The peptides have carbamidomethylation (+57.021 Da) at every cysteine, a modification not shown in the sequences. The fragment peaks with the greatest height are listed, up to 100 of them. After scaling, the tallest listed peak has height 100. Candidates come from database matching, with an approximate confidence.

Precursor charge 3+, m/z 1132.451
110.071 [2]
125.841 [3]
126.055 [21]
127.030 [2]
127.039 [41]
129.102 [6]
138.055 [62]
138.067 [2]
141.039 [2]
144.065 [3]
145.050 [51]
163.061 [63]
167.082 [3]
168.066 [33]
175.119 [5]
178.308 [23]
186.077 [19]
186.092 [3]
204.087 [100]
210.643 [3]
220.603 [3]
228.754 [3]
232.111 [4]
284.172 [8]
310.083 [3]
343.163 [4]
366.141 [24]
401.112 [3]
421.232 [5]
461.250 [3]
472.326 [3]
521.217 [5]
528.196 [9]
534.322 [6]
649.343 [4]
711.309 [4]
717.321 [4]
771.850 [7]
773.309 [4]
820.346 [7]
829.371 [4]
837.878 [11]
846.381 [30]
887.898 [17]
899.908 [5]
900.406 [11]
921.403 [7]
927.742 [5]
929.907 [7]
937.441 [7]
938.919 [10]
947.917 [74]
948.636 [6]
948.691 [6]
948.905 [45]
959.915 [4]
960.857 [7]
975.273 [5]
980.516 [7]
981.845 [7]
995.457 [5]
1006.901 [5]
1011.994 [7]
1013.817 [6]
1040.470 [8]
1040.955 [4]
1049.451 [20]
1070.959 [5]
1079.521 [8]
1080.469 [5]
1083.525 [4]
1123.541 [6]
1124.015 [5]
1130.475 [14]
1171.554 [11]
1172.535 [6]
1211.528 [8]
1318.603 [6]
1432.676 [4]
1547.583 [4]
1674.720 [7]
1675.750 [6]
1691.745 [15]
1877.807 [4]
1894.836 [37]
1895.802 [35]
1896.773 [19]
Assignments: 204.087: HexNAc oxonium, 947.917: Y1++, 138.055: HexNAc fragment oxonium, 1894.836: Y1, 168.066: HexNAc-2H2O oxonium, 846.381: Y0++, 366.141: HexHexNAc oxonium, 1049.451: Y2++, 186.077: HexNAc-H2O oxonium, 1691.745: Y0, 1130.475: Y3++, 1171.554: y9, 528.196: Hex2HexNAc oxonium, 1211.528: Y4++, 284.172: y2, 937.441: y7, 129.102: y1-H2O, 534.322: y4, 1318.603: y10, 521.217: b4, 421.232: y3, 649.343: y5, 232.111: a2, 773.309: b12++, 144.065: HexNAc fragment oxonium, 110.071: H immonium
Proposed sequence: CVN(HexNAc2Hex8)FSFCQDLHHK via the M+1 peak, probable
Molecular formula: C137H212N24O71S2
Matched intensity: 47%
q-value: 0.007
Taxon: Homo sapiens
Neutral mass: 3394.331 Da (M+1 peak)

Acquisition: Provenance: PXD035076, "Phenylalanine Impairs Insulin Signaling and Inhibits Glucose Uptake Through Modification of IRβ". Species: Homo sapiens. Recorded for this sample: strain: HepG2; material: cells; genotype: ectopic expression of FLAG-tagged insulin receptor; extract: anti-FLAG immunoprecipitation of insulin receptor, on-bead trypsin digest. Enzymatic digestion was performed using trypsin. Mass spectrometer Orbitrap Fusion Lumos, fragmentation HCD.